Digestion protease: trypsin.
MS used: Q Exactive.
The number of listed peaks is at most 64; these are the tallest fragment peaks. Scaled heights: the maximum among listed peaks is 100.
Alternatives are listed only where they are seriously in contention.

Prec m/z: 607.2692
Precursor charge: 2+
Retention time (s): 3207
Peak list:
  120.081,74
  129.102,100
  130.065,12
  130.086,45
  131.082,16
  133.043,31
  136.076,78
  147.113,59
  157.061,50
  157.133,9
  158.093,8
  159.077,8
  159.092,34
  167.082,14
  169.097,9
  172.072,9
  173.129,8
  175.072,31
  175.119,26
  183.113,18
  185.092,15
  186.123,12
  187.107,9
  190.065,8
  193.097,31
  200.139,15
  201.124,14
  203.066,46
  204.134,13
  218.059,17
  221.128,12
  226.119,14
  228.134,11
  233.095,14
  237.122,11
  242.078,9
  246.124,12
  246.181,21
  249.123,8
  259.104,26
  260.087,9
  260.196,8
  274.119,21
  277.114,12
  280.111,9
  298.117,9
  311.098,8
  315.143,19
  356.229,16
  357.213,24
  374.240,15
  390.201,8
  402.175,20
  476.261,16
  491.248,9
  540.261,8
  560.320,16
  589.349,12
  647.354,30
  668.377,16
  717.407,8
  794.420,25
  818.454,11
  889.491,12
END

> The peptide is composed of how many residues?
10 residues.

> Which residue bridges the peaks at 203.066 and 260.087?
A difference of 57.021 is observed; it matches glycine (G), residue mass 57.021.

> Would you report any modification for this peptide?
Yes, the peptide has carbamidomethylation on C4.

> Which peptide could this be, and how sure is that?
SDGC[Carbamidomethyl]FSWQVK
P(correct): 0.99

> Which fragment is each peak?
y1-H2O = 129.10 | F immonium = 120.08 | y1 = 147.11 | b2 = 203.07 | y1-NH3 = 130.09 | W immonium = 159.09 | a2 = 175.07 | C(cam) immonium = 133.04 | y5 = 647.35 | y6 = 794.42 | y3-NH3 = 357.21 | y2 = 246.18 | int. SWQ = 402.18 | y3-H2O = 356.23 | y4 = 560.32 | y3 = 374.24 | b3 = 260.09 | b3-H2O = 242.08